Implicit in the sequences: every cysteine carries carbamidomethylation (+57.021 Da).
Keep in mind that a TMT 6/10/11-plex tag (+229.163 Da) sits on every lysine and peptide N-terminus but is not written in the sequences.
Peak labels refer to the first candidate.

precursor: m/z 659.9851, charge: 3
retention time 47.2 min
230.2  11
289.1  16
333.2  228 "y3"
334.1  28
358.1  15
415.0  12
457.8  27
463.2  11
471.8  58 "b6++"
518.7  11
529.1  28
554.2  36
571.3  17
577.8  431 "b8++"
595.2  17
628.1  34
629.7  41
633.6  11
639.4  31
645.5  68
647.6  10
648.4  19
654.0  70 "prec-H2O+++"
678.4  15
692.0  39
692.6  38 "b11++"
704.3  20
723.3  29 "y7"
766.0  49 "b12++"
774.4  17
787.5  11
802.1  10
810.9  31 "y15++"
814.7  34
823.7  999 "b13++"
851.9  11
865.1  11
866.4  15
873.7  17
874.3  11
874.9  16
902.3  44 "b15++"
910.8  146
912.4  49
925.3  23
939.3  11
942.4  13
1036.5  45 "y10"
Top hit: QGRPCNPDTGAFDTGR (0.99)
Calculated mass: 1976.9326 Da
Precursor error: +0.5 ppm
Matched intensity: 69%
Bond coverage: 8 of 15
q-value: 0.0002
Protein: Maltase 1 (PAPYR_929, A0ABQ8UY51)
Location: 705-720
Species: Paratrimastix pyriformis
Observed mass: 1976.933 Da

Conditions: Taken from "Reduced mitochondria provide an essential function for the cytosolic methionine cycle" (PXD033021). Source organism: Paratrimastix pyriformis. Recorded for this sample: material: cells; tmt channels: differential centrifugation subcellular fractions (LOPIT). Enzyme used for proteolysis: trypsin. The peptide ions were fragmented by CID; the mass spectrometer was Orbitrap Fusion. Expect fragment mass errors of up to 0.5 m/z.